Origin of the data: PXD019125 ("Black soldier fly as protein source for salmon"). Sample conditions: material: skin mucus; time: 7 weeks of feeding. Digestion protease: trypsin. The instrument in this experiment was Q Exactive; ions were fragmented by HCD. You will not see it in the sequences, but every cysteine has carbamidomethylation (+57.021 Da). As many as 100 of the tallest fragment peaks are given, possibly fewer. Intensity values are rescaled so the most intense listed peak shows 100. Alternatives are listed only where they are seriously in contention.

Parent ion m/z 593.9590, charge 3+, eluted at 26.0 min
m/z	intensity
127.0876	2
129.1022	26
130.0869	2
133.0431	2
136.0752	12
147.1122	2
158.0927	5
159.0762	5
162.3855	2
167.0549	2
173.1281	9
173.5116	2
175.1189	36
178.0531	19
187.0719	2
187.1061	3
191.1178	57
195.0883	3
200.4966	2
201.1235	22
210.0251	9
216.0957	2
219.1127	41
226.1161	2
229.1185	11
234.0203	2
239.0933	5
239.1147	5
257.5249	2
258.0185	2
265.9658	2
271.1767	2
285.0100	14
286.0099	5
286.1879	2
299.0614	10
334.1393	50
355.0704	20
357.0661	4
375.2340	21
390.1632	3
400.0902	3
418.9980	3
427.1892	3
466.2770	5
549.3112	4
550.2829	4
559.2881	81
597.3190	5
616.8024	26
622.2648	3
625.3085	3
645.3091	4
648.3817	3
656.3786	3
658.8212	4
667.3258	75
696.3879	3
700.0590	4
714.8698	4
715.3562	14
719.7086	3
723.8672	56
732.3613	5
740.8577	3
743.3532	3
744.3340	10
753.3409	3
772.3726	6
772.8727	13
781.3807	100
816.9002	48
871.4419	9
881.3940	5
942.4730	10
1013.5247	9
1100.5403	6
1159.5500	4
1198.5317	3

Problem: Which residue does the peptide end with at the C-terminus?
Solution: R, arginine.

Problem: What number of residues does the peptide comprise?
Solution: 16 residues.

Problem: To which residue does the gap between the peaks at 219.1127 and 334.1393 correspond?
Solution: Peak-to-peak difference 115.0266; matches aspartate (D), residue mass 115.0269.

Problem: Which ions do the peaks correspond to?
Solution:
781.3807,y(14)++
559.2881,y(10)++
667.3258,y(12)++
191.1178,a(2)+
723.8672,y(13)++
334.1393,b(3)+
816.9002,y(15)++
219.1127,b(2)+
175.1189,y(1)+
616.8024,y(11)++
201.1235,int. SL
375.2340,y(3)+
715.3562,y(13)-NH3++
772.8727,y(14)-NH3++
229.1185,int. DL
942.4730,y(8)-NH3+
871.4419,y(7)-NH3+
173.1281,int. SL-CO
1100.5403,y(10)-NH3+
772.3726,y(14)-H2O++
732.3613,y(6)+
158.0927,y(1)-NH3+
159.0762,int. SA
550.2829,y(10)-H2O++
271.1767,y(2)-NH3+
187.0719,int. AD

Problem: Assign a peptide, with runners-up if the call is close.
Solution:
1) FADLTDSAARNNESLR | 99%